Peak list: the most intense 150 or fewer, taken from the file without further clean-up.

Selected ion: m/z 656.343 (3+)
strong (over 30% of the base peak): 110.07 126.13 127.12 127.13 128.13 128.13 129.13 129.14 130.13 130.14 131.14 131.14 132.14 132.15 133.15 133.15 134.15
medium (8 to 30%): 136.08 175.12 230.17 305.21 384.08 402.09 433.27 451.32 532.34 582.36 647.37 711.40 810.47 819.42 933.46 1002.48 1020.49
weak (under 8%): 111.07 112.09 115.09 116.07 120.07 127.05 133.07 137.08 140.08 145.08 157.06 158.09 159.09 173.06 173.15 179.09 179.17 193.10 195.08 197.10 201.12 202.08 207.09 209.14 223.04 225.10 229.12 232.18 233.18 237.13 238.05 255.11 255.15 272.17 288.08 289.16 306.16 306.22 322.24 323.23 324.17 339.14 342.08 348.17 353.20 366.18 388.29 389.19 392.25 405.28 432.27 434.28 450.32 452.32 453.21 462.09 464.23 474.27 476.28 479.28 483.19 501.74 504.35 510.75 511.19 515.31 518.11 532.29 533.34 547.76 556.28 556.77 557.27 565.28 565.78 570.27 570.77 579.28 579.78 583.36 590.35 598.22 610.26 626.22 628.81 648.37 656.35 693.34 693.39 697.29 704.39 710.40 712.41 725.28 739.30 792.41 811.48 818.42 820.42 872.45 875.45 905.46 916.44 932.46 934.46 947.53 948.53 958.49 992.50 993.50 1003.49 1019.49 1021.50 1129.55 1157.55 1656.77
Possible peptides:
- (+304.21)-QVDGDNSHVEMK(+304.21) [99%]
Formula: C70[13C]14H137N19[15N]4O28S
Monoisotopic mass: 1966.0075 Da
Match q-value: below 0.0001
Source protein: Transferrin receptor protein 1 (TFRC, P02786)
Protein positions: 28-39
Protein's organism: Homo sapiens
Residues whose order the peaks leave open: none
Fragment assignments:
110.07 Imm-H
128.13 tag reporter
126.13 tag reporter
127.13 tag reporter
130.13 tag reporter
133.15 tag reporter
128.13 tag reporter
133.15 tag reporter
130.14 tag reporter
132.15 tag reporter
132.14 tag reporter
129.13 tag reporter
127.12 tag reporter
131.14 tag reporter
134.15 tag reporter
129.14 tag reporter
131.14 tag reporter
711.40 y3
1020.49 b7
433.27 b1
819.42 b5
451.32 y1
647.37 b3
582.36 y2
933.46 b6
810.47 y4
532.34 b2
305.21 whole tag
1002.48 b7-H2O
992.50 a7
1021.50 b7+i
209.14 internal-HV-CO
579.28 b8^2
197.10 internal-SH-CO
693.39 y3-H2O
225.10 internal-SH
934.46 b6+i
712.41 y3+i
237.13 internal-HV
820.42 b5+i
704.39 b4
811.48 y4+i
111.07 Imm-H+i
1003.49 b7-H2O+i
993.50 a7+i
405.28 a1
648.37 b3+i
583.36 y2+i
570.27 b8-H2O^2
348.17 internal-HVE-H2O
947.53 y5
504.35 a2
905.46 a6
1157.55 b8
693.34 b10^2
339.14 internal-NSH
579.78 b8^2+i
570.77 b8-H2O^2+i
173.06 internal-DG
474.27 y5^2
366.18 internal-HVE
452.32 y1+i
288.08 internal-DGD
207.09 internal-SH-H2O
202.08 internal-NS
1129.55 a8
916.44 b6-NH3
229.12 internal-VE
324.17 internal-SHV
533.34 b2+i
434.28 b1+i
453.21 internal-SHVE
201.12 internal-VE-CO
948.53 y5+i
306.22 whole tag+i
628.81 b9^2
306.16 internal-SHV-H2O
515.31 b2-NH3
656.35 precursor^3

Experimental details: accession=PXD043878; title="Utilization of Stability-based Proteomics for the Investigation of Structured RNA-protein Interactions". The specimen is from Homo sapiens. The sample: strain: LNCaP; material: nuclear lysate. Digestion protease: trypsin. Instrument and fragmentation method: Orbitrap Exploris 480, HCD.